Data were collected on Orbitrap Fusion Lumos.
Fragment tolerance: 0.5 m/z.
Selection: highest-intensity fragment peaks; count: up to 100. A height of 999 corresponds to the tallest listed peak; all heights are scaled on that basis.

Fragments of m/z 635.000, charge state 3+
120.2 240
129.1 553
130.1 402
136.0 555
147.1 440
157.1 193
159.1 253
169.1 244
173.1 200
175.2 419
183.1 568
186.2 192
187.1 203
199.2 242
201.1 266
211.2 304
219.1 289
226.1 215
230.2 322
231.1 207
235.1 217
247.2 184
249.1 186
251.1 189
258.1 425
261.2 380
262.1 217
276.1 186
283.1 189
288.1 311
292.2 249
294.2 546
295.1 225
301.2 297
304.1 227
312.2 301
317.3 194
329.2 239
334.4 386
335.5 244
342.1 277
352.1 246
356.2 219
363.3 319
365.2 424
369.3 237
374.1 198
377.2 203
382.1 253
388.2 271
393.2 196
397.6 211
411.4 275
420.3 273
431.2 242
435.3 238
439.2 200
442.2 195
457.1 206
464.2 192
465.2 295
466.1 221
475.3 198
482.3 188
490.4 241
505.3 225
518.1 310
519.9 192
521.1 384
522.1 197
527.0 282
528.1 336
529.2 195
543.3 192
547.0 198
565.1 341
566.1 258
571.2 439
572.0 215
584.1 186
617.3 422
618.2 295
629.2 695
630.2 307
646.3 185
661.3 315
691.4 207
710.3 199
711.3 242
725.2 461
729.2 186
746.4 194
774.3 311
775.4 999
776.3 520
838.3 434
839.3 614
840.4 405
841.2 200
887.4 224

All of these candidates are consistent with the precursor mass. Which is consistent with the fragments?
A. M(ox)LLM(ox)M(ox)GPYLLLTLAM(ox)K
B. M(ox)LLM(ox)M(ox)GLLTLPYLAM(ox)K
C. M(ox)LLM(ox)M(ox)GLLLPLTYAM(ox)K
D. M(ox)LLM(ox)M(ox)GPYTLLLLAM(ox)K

Selected: C, M(ox)LLM(ox)M(ox)GLLLPLTYAM(ox)K. Ion matches (b and y): 10 for A, 12 for B, 15 for C and 10 for D.

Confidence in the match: very high, 99%
Ion assignments: 136.0 [imm. Y]; 147.1 [y1]; 261.2 [b2]; 294.2 [y2]; 365.2 [y3]; 374.1 [b3]; 521.1 [b4]; 528.1 [y4]; 629.2 [y5]; 630.2 [y5+i]; 725.2 [b6]; 838.3 [b7]; 839.3 [y7]; 840.4 [y7+i]